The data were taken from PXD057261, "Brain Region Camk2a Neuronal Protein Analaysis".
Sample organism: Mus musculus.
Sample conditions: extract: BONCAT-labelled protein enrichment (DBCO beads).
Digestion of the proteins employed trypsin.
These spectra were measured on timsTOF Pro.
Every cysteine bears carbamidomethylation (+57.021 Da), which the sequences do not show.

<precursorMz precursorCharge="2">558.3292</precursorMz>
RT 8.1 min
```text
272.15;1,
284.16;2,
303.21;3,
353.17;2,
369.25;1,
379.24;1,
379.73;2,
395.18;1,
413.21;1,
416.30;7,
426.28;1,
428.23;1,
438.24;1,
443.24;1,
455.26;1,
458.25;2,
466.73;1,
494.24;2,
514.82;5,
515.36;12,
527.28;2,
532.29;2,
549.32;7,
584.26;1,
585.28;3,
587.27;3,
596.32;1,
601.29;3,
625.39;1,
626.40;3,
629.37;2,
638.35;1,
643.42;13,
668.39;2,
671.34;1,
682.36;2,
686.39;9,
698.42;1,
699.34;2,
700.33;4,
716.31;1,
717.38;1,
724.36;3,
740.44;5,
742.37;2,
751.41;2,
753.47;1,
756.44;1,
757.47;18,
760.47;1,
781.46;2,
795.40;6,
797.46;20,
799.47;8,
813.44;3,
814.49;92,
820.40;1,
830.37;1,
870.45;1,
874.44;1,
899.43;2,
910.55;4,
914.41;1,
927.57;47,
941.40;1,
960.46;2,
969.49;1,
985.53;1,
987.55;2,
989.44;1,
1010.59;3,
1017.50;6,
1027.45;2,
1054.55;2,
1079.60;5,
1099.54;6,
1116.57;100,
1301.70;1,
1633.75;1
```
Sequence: STIGNQVIRK [secure]
PTMs: none | Chemical formula: C47H86N16O15 | Mass error: -1.8 ppm | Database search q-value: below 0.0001 | Protein match: Dynamin-3 (Dnm3, Q8BZ98) | Protein positions: 510-519 | Organism: Mus musculus
Peak assignments:
284.16  b3-H2O
303.21  y2
379.24  y6 2+
413.21  int. IGNQ
416.30  y3
455.26  int. NQVI
514.82  y9 2+
515.36  y4
549.32  p-H2O 2+
584.26  b6-NH3
601.29  b6
626.40  y5-NH3
643.42  y5
682.36  b7-H2O
740.44  y6-NH3
757.47  y6
797.46  y7-NH3
813.44  b8
814.49  y7
910.55  y8-NH3
927.57  y8